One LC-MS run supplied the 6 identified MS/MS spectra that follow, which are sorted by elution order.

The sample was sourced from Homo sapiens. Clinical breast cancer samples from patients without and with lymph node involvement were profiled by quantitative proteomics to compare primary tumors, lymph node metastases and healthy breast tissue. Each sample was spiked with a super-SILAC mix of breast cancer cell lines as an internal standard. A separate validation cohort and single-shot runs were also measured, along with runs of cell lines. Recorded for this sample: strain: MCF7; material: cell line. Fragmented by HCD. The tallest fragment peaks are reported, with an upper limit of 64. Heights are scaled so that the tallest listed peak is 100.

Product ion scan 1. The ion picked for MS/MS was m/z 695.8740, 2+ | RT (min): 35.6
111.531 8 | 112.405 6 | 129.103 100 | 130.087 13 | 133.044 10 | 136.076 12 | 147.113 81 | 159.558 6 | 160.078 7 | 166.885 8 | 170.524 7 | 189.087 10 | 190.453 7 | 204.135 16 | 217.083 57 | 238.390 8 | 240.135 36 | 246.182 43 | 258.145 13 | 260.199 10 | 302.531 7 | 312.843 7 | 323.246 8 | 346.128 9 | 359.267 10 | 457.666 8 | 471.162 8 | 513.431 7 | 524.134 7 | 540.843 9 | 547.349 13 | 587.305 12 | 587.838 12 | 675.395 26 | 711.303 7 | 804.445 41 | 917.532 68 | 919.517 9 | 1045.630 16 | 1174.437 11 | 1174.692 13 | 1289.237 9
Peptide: SEEKLEQSTIVK (prob. 0.99)
Molecular formula: C59H103N15O23 | Taxon: Homo sapiens | Measured neutral mass: 1389.733 Da
Fragment ions: y1-H2O at 129.103 | y1-NH3 at 130.087 | y1 at 147.113 | a2 at 189.087 | b2 at 217.083 | internal EK-H2O at 240.135 | y2 at 246.182 | internal EK at 258.145 | b3 at 346.128 | y3 at 359.267 | y5 at 547.349 | b5 at 587.305 | y10²⁺ at 587.838 | y7 at 804.445 | y8 at 917.532 | y9 at 1045.630

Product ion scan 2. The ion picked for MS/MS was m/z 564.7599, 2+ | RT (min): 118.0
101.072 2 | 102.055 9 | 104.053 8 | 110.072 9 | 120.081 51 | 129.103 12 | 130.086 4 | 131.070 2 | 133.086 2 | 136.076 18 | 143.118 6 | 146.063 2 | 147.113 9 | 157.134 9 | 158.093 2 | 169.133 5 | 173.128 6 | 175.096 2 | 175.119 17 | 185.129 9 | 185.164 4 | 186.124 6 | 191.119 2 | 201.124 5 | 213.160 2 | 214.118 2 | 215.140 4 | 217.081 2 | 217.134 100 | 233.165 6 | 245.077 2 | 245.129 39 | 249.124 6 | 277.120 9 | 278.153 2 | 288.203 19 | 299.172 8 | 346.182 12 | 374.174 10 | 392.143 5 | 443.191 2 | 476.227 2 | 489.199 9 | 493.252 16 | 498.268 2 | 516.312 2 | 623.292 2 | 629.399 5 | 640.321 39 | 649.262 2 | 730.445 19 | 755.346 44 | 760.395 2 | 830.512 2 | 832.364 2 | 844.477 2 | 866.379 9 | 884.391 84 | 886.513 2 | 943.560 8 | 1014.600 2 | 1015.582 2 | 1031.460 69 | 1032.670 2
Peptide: PFEDFFGNR (prob. 0.99)
Molecular formula: C53H69N13O15 | Taxon: Homo sapiens | Measured neutral mass: 1127.505 Da
Fragment ions: immonium E at 102.055 | immonium F at 120.081 | y1-NH3 at 158.093 | y1 at 175.119 | internal ED-CO at 217.081 | a2 at 217.134 | internal ED at 245.077 | b2 at 245.129 | internal FE-CO at 249.124 | internal FE at 277.120 | y3 at 346.182 | b3 at 374.174 | internal FED at 392.143 | y4-NH3 at 476.227 | b4 at 489.199 | y4 at 493.252 | y5-NH3 at 623.292 | y5 at 640.321 | y6 at 755.346 | y7-H2O at 866.379 | y7 at 884.391 | y8 at 1031.460

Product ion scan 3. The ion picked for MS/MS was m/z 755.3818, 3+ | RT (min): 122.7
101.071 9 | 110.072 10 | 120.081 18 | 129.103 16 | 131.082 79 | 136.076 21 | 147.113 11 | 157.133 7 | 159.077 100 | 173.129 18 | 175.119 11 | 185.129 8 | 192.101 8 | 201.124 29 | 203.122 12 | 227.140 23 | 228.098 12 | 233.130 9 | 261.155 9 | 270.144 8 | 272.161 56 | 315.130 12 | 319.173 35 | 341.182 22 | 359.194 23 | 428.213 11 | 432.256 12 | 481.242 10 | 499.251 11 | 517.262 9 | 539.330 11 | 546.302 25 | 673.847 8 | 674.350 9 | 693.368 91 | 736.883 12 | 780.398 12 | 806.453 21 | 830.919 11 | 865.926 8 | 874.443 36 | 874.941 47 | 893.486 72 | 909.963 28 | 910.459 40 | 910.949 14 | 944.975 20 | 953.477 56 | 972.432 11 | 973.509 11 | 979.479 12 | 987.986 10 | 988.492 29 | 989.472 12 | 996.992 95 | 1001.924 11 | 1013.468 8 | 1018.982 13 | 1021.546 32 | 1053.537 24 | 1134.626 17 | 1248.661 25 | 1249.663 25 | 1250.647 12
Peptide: SALSSASTSSHNLQSIFNIGSR (prob. 0.99)
Molecular formula: C94H154N30O35 | Taxon: Homo sapiens | Measured neutral mass: 2263.124 Da
Fragment ions: immonium Q at 101.071 | immonium H at 110.072 | immonium F at 120.081 | a2 at 131.082 | internal AL-CO at 157.133 | b2 at 159.077 | internal LS-CO at 173.129 | y1 at 175.119 | internal AL at 185.129 | internal LS at 201.124 | b3 at 272.161 | y3 at 319.173 | b4-H2O at 341.182 | b4 at 359.194 | b5-H2O at 428.213 | y4 at 432.256 | b6-H2O at 499.251 | b6 at 517.262 | y5 at 546.302 | y6 at 693.368 | y13²⁺ at 736.883 | y14²⁺ at 780.398 | y7 at 806.453 | y15²⁺ at 830.919 | y16-NH3²⁺ at 865.926 | y16²⁺ at 874.443 | y16²⁺ iso1 at 874.941 | y8 at 893.486 | y17²⁺ at 909.963 | y17²⁺ iso1 at 910.459 | y18²⁺ at 953.477 | y19-H2O²⁺ at 987.986 | y19²⁺ at 996.992 | y9 at 1021.546 | y20²⁺ at 1053.537 | y10 at 1134.626 | y11 at 1248.661 | y11 iso1 at 1249.663

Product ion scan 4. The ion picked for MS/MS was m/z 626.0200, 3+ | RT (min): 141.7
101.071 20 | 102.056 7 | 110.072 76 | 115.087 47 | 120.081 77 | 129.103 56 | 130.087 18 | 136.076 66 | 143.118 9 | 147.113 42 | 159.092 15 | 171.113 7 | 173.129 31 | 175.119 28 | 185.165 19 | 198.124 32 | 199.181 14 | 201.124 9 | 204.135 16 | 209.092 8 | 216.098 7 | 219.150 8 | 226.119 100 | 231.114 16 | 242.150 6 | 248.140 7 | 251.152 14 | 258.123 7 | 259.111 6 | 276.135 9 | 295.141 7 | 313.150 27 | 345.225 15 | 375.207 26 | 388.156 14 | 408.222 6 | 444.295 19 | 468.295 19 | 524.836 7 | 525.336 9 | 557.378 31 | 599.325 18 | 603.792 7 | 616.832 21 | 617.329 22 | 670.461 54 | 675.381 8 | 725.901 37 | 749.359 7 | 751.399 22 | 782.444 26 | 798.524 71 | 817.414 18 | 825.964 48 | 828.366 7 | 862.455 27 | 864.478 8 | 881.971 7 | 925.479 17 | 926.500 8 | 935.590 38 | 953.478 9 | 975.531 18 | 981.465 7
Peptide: PQSITADDLHQLLVVAR (prob. 0.90)
Molecular formula: C82H138N24O26 | Taxon: Homo sapiens | Measured neutral mass: 1875.038 Da
Fragment ions: immonium Q at 101.071 | immonium H at 110.072 | internal VA-CO at 143.118 | internal VA at 171.113 | internal SI-CO at 173.129 | y1 at 175.119 | a2 at 198.124 | internal SI at 201.124 | b2-NH3 at 209.092 | internal QS at 216.098 | b2 at 226.119 | internal QL at 242.150 | internal LH at 251.152 | b3-H2O at 295.141 | b3 at 313.150 | y3 at 345.225 | b4-H2O at 408.222 | y4 at 444.295 | y8²⁺ at 468.295 | y9²⁺ at 524.836 | y9²⁺ iso1 at 525.336 | y5 at 557.378 | b11²⁺ at 603.792 | y6 at 670.461 | y12²⁺ at 675.381 | y13²⁺ at 725.901 | y14²⁺ at 782.444 | y7 at 798.524 | y15²⁺ at 825.964 | b8 at 828.366 | y8 at 935.590

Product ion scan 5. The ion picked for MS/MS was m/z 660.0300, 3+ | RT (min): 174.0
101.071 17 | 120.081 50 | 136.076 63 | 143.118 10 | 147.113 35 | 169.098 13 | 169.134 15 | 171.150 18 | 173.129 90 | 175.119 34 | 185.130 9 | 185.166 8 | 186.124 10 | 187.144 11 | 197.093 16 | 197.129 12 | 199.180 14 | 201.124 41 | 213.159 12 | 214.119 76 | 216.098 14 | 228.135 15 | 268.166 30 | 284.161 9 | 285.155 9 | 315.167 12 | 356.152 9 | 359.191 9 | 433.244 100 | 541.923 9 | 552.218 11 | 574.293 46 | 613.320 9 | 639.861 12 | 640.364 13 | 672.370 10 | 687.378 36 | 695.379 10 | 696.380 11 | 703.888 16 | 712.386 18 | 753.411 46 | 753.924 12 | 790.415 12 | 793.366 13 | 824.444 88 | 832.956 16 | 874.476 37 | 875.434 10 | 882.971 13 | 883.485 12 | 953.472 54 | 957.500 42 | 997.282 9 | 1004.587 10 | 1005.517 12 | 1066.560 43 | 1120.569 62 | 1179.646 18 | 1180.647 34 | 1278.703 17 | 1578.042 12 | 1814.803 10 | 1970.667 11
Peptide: VNTSAVQVLIEHIGNLDR (prob. 0.99)
Molecular formula: C85H144N26O28 | Taxon: Homo sapiens | Measured neutral mass: 1977.068 Da
Fragment ions: immonium Q at 101.071 | y1 at 175.119 | a2 at 186.124 | b2-NH3 at 197.093 | b2 at 214.119 | internal IGN at 285.155 | b3 at 315.167 | internal TSAV at 359.191 | y5 at 574.293 | y11²⁺ at 639.861 | y11²⁺ iso1 at 640.364 | y6 at 687.378 | y12-NH3²⁺ at 695.379 | y12²⁺ at 703.888 | y13²⁺ at 753.411 | y7 at 824.444 | y16-NH3²⁺ at 874.476 | y16²⁺ at 882.971 | y8 at 953.472 | y9 at 1066.560 | y10 at 1179.646 | y11 at 1278.703

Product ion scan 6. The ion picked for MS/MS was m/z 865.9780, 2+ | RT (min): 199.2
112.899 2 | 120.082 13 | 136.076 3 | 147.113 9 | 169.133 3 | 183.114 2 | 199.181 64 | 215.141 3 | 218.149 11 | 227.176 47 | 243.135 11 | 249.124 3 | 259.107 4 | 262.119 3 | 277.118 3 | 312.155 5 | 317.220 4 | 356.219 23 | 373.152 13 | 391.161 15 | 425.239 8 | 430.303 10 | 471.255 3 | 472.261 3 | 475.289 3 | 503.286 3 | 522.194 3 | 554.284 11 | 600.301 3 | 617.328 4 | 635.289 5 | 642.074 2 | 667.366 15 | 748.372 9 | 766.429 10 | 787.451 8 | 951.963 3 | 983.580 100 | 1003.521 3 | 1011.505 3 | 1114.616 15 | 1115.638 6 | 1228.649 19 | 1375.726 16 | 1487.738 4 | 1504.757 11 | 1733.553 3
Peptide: LIEFNMPVDLELVAK (prob. 0.99)
Molecular formula: C80H131N17O23S | Taxon: Homo sapiens | Measured neutral mass: 1729.941 Da
Fragment ions: immonium F at 120.082 | y1 at 147.113 | a2 at 199.181 | internal IE-CO at 215.141 | y2 at 218.149 | b2 at 227.176 | internal IE at 243.135 | internal EF-CO at 249.124 | internal EF-H2O at 259.107 | internal FN at 262.119 | internal EF at 277.118 | internal PVD at 312.155 | y3 at 317.220 | b3 at 356.219 | internal EFN-H2O at 373.152 | internal EFN at 391.161 | internal PVDL at 425.239 | y4 at 430.303 | a4 at 475.289 | b4 at 503.286 | internal PVDLE at 554.284 | b5-NH3 at 600.301 | b5 at 617.328 | internal PVDLEL at 667.366 | b6 at 748.372 | y7 at 787.451 | y9 at 983.580 | y10 at 1114.616 | y11 at 1228.649 | y12 at 1375.726 | y13-NH3 at 1487.738 | y13 at 1504.757